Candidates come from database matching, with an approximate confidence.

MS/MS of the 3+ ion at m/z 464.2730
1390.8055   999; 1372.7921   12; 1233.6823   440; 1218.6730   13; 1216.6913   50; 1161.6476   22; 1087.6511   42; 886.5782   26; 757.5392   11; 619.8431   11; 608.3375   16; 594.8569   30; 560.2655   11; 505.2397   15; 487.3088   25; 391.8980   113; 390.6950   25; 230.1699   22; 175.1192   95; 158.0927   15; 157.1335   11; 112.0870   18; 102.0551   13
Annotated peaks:
mz,ion
175.12,y1
505.24,y4
757.54,b3
886.58,b4
487.31,b5^2
1087.65,b6
1216.69,b7
158.09,y1-17
1390.81,precursor
102.06,immonium E
112.09,immonium R-17
230.17,intact tag
Sequence: (+229.16)-GK(+229.16)IESNER
How sure: 0.90
Mods: a TMT 6/10/11-plex tag on the N-terminus and a TMT 6/10/11-plex tag on K2; Monoisotopic mass: 1389.7982 Da; Precursor error: -0.7 ppm; Order taken from the database: G1-I3

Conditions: The biological source of the sample is Mus musculus. Sample conditions: material: brain myelin; mixed conditions: wild type and FA2H knockout at 6, 13 and 17 months. The proteins had been digested by trypsin. Instrument used: LTQ Orbitrap Velos. Note that fragments of known charge are reported as if singly charged.